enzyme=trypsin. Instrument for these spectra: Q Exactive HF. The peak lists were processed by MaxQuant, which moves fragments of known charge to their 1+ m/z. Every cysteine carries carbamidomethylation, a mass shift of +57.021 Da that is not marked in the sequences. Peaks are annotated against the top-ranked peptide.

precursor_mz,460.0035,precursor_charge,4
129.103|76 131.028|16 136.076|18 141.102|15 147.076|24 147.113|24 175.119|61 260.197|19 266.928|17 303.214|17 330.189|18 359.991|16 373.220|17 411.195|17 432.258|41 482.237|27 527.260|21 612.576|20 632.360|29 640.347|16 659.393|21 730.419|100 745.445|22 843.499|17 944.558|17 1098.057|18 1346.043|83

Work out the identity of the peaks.
m/z 175.119: y1+
m/z 303.214: y2+
m/z 330.189: y5++
m/z 411.195: b4+
m/z 432.258: y3+
m/z 482.237: b5+
m/z 659.393: y5+
m/z 730.419: y6+
m/z 843.499: y7+
m/z 944.558: y8+

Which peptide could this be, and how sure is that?
ATTHAISNPTLANIEKR, very strong